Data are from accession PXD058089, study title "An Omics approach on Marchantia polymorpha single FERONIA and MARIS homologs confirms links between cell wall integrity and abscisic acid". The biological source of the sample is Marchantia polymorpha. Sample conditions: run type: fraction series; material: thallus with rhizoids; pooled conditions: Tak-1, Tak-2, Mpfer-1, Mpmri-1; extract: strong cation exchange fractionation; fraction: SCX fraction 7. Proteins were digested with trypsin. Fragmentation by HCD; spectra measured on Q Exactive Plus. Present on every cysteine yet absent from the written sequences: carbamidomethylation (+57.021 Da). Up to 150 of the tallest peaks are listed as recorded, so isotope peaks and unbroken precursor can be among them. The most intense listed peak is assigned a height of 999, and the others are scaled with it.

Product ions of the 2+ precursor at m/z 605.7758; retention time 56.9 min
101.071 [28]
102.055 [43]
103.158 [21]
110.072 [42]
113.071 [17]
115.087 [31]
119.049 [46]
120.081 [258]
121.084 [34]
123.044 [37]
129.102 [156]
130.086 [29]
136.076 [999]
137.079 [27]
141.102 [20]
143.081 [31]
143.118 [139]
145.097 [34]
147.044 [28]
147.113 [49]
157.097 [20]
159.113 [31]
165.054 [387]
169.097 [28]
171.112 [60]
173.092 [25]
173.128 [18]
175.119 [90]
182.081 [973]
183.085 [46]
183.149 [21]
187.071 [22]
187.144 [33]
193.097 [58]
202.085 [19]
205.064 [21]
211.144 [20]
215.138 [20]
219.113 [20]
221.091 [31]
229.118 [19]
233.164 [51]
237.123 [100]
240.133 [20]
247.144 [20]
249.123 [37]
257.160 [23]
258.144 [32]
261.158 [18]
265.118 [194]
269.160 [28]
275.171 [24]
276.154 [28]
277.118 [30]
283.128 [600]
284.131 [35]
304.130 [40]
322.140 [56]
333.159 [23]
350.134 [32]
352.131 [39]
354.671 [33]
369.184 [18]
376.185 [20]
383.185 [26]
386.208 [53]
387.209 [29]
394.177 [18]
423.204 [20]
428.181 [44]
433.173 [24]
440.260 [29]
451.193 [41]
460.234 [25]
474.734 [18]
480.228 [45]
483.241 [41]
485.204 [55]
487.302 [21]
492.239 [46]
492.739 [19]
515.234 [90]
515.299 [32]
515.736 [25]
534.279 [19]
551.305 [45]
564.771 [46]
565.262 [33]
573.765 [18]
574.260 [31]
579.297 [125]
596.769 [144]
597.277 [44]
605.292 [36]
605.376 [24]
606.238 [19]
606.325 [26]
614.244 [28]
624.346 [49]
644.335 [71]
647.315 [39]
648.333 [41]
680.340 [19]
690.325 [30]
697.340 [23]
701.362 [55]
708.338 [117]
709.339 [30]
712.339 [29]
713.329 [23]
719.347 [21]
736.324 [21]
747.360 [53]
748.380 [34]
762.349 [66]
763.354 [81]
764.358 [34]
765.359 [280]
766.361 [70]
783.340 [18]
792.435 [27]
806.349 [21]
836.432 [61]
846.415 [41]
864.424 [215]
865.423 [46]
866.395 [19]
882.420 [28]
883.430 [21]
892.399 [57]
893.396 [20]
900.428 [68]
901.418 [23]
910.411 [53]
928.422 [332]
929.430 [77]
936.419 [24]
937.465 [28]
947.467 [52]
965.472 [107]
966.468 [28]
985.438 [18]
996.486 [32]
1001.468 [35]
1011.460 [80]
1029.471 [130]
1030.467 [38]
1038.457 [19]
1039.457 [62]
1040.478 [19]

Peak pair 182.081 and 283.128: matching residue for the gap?
Delta = 101.047; match: threonine (T) (residue mass 101.048).

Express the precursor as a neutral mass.
A neutral mass of 1209.537 Da follows from (m/z − 1.00728) × 2.

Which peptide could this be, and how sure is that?
KGM[Oxidation]FVEGYTY
Conf.: confident

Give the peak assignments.
136.076  imm(Y)
182.081  y(1)
283.128  y(2)
928.422  b(8)
765.359  b(7)
120.081  imm(F)
864.424  b(8)-64
265.118  y(2)-18
596.769  precursor-18^2+
1029.471  b(9)
579.297  b(5)
708.338  b(6)
965.472  b(9)-64
515.234  b(9)^2+
1011.460  b(9)-18
929.430  b(8) isotope
644.335  b(6)-64
766.361  b(7) isotope
900.428  a(8)
193.097  internal GY-28
322.140  internal GYT
485.204  y(4)-18
701.362  b(7)-64
910.411  b(8)-18
865.423  b(8)-64 isotope
183.085  y(1) isotope
480.228  b(4)
428.181  y(3)-18
102.055  imm(E)
304.130  internal GYT-18
352.131  internal GM[Oxidation]F
1030.467  b(9) isotope
1001.468  a(9)
284.131  y(2) isotope
121.084  imm(F) isotope
354.671  b(6)^2+
350.134  internal EGY
515.299  b(5)-64
221.091  internal GY
690.325  b(6)-18
709.339  b(6) isotope
966.468  b(9)-64 isotope
169.097  b(2)-17
269.160  b(3)-64
614.244  y(5)-18
137.079  imm(Y) isotope
383.185  b(7)^2+
515.736  b(9)^2+ isotope
333.159  b(3)
187.071  internal EG
205.064  internal GM[Oxidation]
247.144  internal FV
376.185  internal FVE
680.340  a(6)
229.118  internal VE
394.177  internal M[Oxidation]FV

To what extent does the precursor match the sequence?
Calculated m/z 605.7761 implies an error of -0.5 ppm.